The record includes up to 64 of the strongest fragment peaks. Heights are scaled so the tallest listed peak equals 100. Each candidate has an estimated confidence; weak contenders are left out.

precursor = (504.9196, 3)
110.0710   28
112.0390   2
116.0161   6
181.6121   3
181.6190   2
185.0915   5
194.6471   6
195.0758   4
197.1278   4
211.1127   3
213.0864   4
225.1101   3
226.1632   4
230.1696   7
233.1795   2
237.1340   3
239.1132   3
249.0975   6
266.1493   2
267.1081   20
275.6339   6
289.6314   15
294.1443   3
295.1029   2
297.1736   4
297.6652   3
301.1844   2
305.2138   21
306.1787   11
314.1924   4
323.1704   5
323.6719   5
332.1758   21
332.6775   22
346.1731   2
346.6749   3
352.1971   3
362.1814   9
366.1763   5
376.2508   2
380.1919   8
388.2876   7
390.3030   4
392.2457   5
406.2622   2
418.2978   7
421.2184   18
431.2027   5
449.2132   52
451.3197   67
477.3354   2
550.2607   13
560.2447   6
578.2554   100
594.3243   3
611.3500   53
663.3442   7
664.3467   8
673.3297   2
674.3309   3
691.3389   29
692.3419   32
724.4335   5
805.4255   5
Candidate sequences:
* (+42.01)-S(+79.97)TVHEILC(+57.02)K(+304.21): 80%
* (+42.01)-ST(+79.97)VHEILC(+57.02)K(+304.21): 20%
The doubt is over which residue is modified.
Peak labels, taking the likeliest candidate: 110.07 is Imm-H, 213.09 is b2-H3PO4, 225.11 is b4-H3PO4^2+, 226.16 is y1^2+, 237.13 is internal VH, 239.11 is internal HE-CO, 249.10 is internal HE-H2O, 267.11 is internal HE, 289.63 is b5-H3PO4^2+, 297.67 is y2-NH3^2+, 305.21 is cleaved tag, 306.18 is y2^2+, 346.17 is b6-H3PO4^2+, 362.18 is internal HEI-H2O, 366.18 is internal VHE, 380.19 is internal HEI, 449.21 is b4-H3PO4, 451.32 is y1, 578.26 is b5-H3PO4, 594.32 is y2-NH3, 611.35 is y2, 691.34 is b6-H3PO4, 724.43 is y3

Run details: Organism of origin: Homo sapiens. Experimental condition: strain: RPE1; material: cells; tmt mix: wild type and Cdh1 mutant, barasertib and untreated. Protein cleavage by trypsin. Acquisition: HCD on Orbitrap Eclipse.